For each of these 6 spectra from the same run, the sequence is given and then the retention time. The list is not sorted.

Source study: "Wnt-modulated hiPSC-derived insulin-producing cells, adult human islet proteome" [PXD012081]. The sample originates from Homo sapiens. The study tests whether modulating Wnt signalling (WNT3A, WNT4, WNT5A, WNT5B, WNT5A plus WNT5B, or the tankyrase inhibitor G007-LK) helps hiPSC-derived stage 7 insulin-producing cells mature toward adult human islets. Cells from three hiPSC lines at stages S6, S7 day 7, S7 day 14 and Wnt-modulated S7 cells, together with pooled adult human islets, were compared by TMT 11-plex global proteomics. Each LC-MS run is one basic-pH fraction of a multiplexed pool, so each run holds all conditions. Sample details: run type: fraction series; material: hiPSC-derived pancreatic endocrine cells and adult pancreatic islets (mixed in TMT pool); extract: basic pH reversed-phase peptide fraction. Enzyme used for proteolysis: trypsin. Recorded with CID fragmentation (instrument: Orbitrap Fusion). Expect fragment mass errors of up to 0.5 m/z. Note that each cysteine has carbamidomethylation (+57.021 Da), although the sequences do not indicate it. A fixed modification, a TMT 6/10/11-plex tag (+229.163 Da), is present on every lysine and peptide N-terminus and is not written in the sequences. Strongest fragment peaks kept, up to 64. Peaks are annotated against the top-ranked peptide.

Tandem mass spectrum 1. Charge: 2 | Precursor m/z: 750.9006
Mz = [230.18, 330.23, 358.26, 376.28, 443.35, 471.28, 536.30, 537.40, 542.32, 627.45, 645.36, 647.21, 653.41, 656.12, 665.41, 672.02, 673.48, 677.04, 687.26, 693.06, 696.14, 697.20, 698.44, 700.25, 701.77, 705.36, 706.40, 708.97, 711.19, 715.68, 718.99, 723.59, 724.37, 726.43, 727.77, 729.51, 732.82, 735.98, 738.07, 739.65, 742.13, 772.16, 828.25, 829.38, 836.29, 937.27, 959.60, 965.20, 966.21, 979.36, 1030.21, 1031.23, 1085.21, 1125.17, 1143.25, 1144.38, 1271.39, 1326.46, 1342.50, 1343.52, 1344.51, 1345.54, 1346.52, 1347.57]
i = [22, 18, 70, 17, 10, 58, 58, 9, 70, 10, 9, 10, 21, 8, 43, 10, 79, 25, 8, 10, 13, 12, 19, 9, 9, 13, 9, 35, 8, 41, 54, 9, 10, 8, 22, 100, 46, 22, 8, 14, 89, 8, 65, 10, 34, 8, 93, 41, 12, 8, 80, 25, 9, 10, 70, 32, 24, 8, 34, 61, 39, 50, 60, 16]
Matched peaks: 376.28: y1 | 536.30: y2 | 665.41: y3 | 828.25: y4 | 959.60: y5 | 1030.21: y6 | 1143.25: y7 | 358.26: b1 | 471.28: b2 | 542.32: b3 | 673.48: b4 | 836.29: b5 | 656.12: b4-NH3 | 330.23: a1 | 443.35: a2 | 645.36: a4 | 742.13: prec-H2O++ | 537.40: y2 isotope | 829.38: y4 isotope | 1031.23: y6 isotope | 1144.38: y7 isotope
Putative IDs:
* QLAMYECK, probability 0.99
tR = 58.0 min

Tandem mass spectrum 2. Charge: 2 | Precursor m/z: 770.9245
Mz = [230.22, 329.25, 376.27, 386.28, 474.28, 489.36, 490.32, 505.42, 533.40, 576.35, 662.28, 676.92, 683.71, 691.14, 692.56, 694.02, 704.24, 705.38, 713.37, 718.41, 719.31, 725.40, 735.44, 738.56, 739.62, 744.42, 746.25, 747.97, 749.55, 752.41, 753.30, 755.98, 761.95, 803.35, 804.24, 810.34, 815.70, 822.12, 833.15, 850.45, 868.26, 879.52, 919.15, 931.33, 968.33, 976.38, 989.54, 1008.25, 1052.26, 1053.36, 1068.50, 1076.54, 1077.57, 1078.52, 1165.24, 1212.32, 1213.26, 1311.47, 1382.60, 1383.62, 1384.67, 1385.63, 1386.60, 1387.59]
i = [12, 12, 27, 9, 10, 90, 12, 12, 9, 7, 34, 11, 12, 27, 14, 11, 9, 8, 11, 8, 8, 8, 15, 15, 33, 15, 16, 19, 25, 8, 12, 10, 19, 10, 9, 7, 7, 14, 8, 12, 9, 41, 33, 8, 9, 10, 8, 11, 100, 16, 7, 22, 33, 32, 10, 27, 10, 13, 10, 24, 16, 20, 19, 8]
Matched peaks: 376.27: y1 | 489.36: y2 | 691.14: y4 | 822.12: y5 | 879.52: y6 | 1008.25: y7 | 1212.32: y9 | 329.25: b1 | 386.28: b2 | 533.40: b3 | 662.28: b4 | 850.45: b6 | 1052.26: b8 | 1165.24: b9 | 761.95: prec-H2O++ | 490.32: y2 isotope | 1053.36: b8 isotope | 1213.26: y9 isotope
Putative IDs:
* VGFEGMSDLK, probability 0.99
tR = 108.2 min

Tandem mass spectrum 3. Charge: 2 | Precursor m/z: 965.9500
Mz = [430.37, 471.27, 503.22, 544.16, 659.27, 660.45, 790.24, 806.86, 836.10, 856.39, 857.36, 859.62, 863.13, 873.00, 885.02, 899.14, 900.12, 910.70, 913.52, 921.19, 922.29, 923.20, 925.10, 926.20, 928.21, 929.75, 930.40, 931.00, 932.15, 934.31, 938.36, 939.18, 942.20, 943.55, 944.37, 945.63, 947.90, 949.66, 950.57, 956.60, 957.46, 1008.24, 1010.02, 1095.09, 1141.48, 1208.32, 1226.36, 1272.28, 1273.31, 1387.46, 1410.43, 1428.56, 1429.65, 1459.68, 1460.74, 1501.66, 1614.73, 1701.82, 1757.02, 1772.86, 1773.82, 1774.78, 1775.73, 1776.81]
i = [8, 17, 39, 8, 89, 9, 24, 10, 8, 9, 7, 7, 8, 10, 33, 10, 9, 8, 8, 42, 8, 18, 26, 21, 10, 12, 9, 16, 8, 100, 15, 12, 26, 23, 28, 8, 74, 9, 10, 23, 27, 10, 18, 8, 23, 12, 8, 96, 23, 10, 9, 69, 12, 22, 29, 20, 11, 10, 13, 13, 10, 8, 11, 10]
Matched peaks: 503.22: y4 | 836.10: y7 | 923.20: y8 | 1141.48: y10 | 1272.28: y11 | 1387.46: y12 | 1501.66: y13 | 1614.73: y14 | 430.37: b2 | 544.16: b3 | 659.27: b4 | 790.24: b5 | 921.19: b6 | 1008.24: b7 | 1226.36: b9 | 1428.56: b11 | 1208.32: b9-H2O | 1410.43: b11-H2O | 660.45: b4 isotope | 922.29: b6 isotope | 1273.31: y11 isotope | 1429.65: b11 isotope
Putative IDs:
* SINDMMSSMSDQTVR, probability 0.99
tR = 98.9 min

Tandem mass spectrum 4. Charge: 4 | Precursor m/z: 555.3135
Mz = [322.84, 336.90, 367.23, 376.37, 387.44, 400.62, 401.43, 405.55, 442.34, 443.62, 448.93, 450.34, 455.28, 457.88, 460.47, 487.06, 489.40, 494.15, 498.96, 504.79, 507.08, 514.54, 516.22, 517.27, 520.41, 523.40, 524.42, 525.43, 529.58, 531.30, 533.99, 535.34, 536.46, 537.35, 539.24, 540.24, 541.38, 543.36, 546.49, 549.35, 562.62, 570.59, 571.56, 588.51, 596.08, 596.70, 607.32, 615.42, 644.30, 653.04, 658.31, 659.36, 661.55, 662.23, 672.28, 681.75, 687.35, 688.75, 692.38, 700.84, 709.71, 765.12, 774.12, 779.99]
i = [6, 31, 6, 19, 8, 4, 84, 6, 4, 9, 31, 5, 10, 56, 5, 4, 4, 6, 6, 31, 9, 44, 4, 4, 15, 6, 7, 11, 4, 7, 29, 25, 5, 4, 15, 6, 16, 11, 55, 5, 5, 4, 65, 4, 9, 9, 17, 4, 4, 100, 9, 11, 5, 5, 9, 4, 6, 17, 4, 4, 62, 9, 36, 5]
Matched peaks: 376.37: y1 | 514.54: y4++ | 571.56: y5++ | 653.04: y6++ | 709.71: y7++ | 774.12: y8++ | 535.34: b3 | 672.28: b4 | 336.90: b4++ | 401.43: b5++ | 457.88: b6++ | 539.24: b7++ | 596.70: b8++ | 765.12: y8-H2O++ | 448.93: y3++ or b6-H2O++ | 536.46: b3 isotope
Putative IDs:
* ASFHELYNMYKK, probability 0.99
tR = 100.0 min

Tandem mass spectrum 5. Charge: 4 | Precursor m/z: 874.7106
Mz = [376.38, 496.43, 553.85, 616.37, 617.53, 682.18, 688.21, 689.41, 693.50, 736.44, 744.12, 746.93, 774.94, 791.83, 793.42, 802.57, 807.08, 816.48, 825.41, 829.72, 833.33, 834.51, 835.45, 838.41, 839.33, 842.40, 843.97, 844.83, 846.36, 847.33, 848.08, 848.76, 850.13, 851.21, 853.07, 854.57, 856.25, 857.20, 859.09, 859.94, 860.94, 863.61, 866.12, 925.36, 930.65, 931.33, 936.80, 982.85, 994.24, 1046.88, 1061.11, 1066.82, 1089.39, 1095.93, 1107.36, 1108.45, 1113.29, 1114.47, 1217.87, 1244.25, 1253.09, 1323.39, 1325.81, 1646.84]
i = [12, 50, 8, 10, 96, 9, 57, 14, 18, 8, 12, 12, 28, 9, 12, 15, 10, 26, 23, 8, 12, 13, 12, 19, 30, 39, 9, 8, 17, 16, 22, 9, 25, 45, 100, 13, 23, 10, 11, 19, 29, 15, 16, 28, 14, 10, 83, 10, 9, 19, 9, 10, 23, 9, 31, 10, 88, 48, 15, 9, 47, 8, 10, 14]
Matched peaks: 376.38: y1 | 496.43: y7++ | 553.85: y8++ | 746.93: y11++ | 925.36: y12++ | 617.53: y12+++ | 693.50: y14+++ | 1323.39: y19++ | 936.80: y20+++ | 688.21: b5 | 851.21: b6 | 1646.84: b13 | 1253.09: b18++ | 616.37: y3-NH3 | 833.33: b6-H2O | 1244.25: b18-H2O++ | 689.41: b5 isotope
Putative IDs:
* TGQGDYPLNNELDKEQEDVASTTRK, probability 0.99
tR = 89.3 min

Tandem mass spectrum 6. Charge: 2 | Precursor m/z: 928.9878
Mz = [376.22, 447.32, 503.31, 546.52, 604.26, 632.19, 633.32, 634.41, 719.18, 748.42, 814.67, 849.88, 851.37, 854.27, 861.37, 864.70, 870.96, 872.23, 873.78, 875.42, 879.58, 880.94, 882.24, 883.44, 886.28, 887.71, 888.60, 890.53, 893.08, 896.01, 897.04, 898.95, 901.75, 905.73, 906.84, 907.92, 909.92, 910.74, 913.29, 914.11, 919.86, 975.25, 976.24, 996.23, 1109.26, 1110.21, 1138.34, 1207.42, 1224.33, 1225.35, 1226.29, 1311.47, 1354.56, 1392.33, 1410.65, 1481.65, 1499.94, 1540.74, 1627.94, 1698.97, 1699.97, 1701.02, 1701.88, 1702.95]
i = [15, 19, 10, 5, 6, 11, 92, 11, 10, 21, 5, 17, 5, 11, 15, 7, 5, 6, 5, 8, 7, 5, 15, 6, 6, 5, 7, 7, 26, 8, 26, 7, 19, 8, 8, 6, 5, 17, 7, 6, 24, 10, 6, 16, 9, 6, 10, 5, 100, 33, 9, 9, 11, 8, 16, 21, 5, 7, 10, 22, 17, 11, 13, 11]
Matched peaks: 376.22: y1 | 447.32: y2 | 546.52: y3 | 633.32: y4 | 748.42: y5 | 861.37: y6 | 975.25: y7 | 1138.34: y8 | 1354.56: y10 | 1540.74: y12 | 503.31: b3 | 632.19: b4 | 719.18: b5 | 882.24: b6 | 996.23: b7 | 1109.26: b8 | 1224.33: b9 | 1311.47: b10 | 1410.65: b11 | 1481.65: b12 | 854.27: a6 | 919.86: prec-H2O++ | 634.41: y4 isotope | 976.24: y7 isotope | 1110.21: b8 isotope
Putative IDs:
* SGEESYNLDSVAK, probability 0.99
tR = 61.3 min